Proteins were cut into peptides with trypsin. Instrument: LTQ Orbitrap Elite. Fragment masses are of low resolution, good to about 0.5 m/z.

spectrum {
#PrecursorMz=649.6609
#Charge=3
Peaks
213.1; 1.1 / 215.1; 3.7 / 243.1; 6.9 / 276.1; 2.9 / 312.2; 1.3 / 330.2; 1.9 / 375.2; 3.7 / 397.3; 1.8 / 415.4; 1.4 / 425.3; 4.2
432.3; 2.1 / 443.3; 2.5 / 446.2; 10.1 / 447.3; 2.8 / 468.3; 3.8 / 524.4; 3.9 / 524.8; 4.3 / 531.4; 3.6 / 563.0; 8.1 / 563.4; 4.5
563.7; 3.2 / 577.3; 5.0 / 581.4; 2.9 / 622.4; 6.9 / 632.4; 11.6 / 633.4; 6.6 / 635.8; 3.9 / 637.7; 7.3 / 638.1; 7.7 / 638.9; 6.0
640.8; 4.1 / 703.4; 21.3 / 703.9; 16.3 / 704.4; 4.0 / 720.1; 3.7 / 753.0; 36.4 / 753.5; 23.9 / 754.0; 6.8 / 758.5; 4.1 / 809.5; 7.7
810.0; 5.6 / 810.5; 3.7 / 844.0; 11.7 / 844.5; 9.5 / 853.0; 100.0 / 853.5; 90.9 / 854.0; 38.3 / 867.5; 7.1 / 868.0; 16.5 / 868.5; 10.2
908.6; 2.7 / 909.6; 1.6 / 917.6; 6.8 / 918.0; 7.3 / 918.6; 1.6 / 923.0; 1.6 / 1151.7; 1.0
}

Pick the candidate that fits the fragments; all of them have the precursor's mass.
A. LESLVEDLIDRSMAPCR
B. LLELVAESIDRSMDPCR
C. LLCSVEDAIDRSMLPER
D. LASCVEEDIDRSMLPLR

A. Matched b and y ions: 15 for A, 3 for B, 3 for C and 2 for D.

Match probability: 99%
Annotated peaks:
375.2 y3 +PCR
446.2 y4 +A
577.3 y5 +M
468.3 y8 2+ +DRS
524.8 y9 2+ +I
581.4 y10 2+ +L
703.4 y12 2+ +ED
753.0 y13 2+ +V
809.5 y14 2+ +L
853.0 y15 2+ +S
243.1 b2 +LE
330.2 b3 +S
443.3 b4 +L
844.0 y15-H2O 2+
563.0 y15-H2O 3+
425.3 b4-H2O
524.4 b5-H2O
215.1 a2
447.3 y4 M+1